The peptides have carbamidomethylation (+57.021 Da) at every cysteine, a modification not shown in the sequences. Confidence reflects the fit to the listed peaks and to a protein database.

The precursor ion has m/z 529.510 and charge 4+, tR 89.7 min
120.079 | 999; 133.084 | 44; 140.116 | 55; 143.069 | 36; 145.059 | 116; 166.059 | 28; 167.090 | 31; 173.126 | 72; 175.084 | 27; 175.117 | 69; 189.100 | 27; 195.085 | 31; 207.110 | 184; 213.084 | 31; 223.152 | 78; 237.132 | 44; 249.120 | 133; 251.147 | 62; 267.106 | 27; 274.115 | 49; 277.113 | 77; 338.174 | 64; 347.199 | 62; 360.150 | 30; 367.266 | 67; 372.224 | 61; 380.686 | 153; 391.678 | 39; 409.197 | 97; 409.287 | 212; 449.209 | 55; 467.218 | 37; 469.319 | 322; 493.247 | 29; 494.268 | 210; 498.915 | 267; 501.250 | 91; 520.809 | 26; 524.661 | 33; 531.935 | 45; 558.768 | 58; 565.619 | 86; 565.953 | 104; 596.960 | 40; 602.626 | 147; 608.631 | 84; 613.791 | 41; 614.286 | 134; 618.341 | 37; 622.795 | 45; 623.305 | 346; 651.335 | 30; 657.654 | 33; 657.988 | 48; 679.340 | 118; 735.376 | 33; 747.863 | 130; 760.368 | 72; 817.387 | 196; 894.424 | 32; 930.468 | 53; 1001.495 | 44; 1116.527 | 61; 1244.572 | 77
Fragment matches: 120.079 -> imm. F, 623.305 -> y5, 498.915 -> y13 3+, 494.268 -> y4, 817.387 -> y7, 380.686 -> y6 2+, 614.286 -> y11-NH3 2+, 249.120 -> int. FE-CO, 747.863 -> y13 2+, 679.340 -> y12 2+, 145.059 -> b2, 565.953 -> y15 3+ isotope, 409.197 -> y7 2+, 501.250 -> y9 2+, 565.619 -> y15 3+, 608.631 -> y16 3+, 223.152 -> int. HI-CO, 277.113 -> int. FE, 1244.572 -> y11, 760.368 -> y6, 175.117 -> y1, 251.147 -> int. HI, 347.199 -> y3, 1116.527 -> y10, 558.768 -> y10 2+, 930.468 -> y8, 274.115 -> b3-H2O, 657.988 -> y17 3+ isotope, 531.935 -> y14 3+, 622.795 -> y11 2+, 237.132 -> int. VH, 1001.495 -> y9, 613.791 -> y11-H2O 2+, 467.218 -> int. ETVH, 657.654 -> y17 3+, 167.090 -> int. GH-CO, 195.085 -> int. GH, 267.106 -> int. HE
Peptide matches: {"GSFETVHIQDALGHEFATR": "99%"}
Modified residues: none
Molecular formula: C93H139N27O30
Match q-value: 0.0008

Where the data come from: The sample: organism: Nicotiana benthamiana. The peptides come from proteins digested with trypsin. The mass spectrometer used was Orbitrap Exploris 480, with HCD as the fragmentation method.